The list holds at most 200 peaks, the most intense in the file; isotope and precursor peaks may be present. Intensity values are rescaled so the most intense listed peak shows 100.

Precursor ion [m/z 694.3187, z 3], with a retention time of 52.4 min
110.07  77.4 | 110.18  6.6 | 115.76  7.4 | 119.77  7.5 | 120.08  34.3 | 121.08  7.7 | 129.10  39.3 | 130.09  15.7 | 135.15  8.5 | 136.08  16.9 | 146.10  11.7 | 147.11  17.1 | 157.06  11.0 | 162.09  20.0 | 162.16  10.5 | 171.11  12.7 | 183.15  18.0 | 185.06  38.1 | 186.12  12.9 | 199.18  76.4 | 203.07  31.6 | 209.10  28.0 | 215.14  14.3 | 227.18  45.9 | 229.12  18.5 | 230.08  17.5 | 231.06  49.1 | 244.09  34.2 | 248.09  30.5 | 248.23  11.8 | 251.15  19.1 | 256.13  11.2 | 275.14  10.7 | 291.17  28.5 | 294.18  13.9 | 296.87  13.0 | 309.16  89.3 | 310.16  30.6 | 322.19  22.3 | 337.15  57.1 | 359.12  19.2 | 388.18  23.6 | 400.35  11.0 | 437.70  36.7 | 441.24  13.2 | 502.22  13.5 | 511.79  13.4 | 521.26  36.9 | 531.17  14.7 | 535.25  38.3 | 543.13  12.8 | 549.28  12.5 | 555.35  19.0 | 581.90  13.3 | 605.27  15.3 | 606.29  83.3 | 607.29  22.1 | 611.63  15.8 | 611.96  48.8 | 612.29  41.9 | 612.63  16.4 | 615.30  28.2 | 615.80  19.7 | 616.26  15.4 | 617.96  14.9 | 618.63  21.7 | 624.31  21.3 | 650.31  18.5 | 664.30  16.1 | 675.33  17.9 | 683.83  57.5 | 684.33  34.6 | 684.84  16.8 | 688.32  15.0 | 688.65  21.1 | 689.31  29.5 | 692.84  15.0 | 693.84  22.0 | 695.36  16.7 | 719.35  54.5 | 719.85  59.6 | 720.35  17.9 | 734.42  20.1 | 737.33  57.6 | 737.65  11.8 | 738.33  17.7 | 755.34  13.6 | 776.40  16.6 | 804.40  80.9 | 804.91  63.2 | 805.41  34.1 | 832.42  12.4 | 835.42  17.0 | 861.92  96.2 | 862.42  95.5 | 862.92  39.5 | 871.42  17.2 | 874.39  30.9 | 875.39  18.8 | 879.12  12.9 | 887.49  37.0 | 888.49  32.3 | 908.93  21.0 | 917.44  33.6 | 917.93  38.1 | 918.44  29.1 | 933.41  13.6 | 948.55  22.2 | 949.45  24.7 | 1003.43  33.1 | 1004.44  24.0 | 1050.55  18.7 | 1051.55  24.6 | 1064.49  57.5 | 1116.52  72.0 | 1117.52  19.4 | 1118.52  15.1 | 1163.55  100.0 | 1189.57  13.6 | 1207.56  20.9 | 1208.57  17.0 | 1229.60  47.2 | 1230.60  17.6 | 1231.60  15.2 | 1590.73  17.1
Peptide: DDQDGLAHLLEHMAFN[Ammonia-loss]GSK [moderate, 75%]
Neutral mass: 2079.934 Da
Peak labels: 861.92 y16++, 862.42 y16++ isotope, 606.29 y6, 804.40 y15++, 110.07 imm H, 199.18 int LL-CO, 1116.52 y10, 804.91 y15++ isotope, 719.85 y13++ isotope, 737.33 y7, 683.83 y12++, 719.35 y13++, 231.06 b2, 1229.60 y11, 227.18 int LL, 862.92 y16++ 2nd isotope, 129.10 y1-H2O, 535.25 y5, 437.70 y8++, 684.33 y12++ isotope, 120.08 imm F, 244.09 int DQ, 805.41 y15++ 2nd isotope, 917.44 y17-NH3++, 1003.43 y9, 203.07 a2, 874.39 y8, 291.17 y3, 615.30 y11++, 209.10 int AH, 1004.44 y9 isotope, 388.18 y4, 322.19 int LAH, 607.29 y6 isotope, 688.65 parent-NH3+++, 1207.56 b11, 615.80 y11++ isotope, 1117.52 y10 isotope, 359.12 b3, 251.15 int HL, 875.39 y8 isotope, 720.35 y13++ 2nd isotope, 738.33 y7 isotope, 1230.60 y11 isotope, 147.11 y1, 1208.57 b11 isotope, 684.84 y12++ 2nd isotope, 664.30 b12-NH3++, 130.09 y1-NH3, 1231.60 y11 2nd isotope, 1118.52 y10 2nd isotope, 688.32 parent-H2O+++, 531.17 b5, 502.22 y9++, 171.11 int GL, 121.08 imm F isotope

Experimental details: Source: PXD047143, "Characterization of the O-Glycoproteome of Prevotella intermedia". The origin of the sample is Prevotella intermedia ATCC 25611 = DSM 20706. Experimental condition: strain: ATCC 25611. Proteins were subjected to digestion with trypsin. Acquisition instrument: Orbitrap Fusion Lumos.